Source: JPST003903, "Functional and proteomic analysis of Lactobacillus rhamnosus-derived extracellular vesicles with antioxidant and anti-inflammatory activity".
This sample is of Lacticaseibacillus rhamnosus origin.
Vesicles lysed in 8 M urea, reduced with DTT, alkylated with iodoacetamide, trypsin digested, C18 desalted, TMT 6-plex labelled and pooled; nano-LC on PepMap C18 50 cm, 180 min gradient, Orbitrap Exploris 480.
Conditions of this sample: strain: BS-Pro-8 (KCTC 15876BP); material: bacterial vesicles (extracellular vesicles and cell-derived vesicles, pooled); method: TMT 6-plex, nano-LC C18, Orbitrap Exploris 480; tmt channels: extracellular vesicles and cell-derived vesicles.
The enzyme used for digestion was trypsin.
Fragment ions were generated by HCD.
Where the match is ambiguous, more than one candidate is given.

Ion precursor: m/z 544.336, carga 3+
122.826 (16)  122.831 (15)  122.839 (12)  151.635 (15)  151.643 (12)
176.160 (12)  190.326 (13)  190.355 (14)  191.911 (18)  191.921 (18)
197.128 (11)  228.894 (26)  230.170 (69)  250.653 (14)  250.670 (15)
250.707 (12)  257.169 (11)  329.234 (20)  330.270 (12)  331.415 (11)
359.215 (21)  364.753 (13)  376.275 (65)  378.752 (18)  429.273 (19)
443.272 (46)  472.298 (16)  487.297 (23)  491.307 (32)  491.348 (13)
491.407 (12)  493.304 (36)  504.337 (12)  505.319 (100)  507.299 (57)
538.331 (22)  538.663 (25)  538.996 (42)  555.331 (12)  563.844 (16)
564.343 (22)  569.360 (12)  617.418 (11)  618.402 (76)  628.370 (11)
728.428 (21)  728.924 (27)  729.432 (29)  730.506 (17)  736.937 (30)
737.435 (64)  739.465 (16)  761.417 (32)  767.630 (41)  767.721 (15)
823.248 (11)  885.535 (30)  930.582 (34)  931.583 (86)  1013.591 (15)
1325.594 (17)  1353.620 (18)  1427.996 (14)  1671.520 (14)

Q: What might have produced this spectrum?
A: [+229.1629]-RLSVAEQLEK[+229.1629]
Confidence: 99%
Next best: n/a

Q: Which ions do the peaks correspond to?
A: y1 at 376.28; y2 at 505.32; y3 at 618.40; b5^2 at 378.75; b6 at 885.54; b6^2 at 443.27; b7 at 1013.59; b7^2 at 507.30; b8^2 at 563.84; b9^2 at 628.37; y4-NH3 at 729.43; b3-NH3 at 569.36; b5-NH3 at 739.47; b8-NH3^2 at 555.33; prec-H2O^3 at 538.33; prec-NH3^3 at 538.66; intact tag at 230.17; prec-NH3^3 iso1 at 539.00; b8^2 iso1 at 564.34

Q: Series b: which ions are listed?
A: b5, b6, b7, b8 and b9.

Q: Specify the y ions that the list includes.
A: y1, y2 and y3.

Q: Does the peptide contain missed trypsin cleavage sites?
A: 1 (after R1).

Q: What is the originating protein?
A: ATP-dependent protease ATPase subunit HslU (CYJ91_02205, A0AAP8LWT6), residues 184 to 193 (shared; other genes: 1).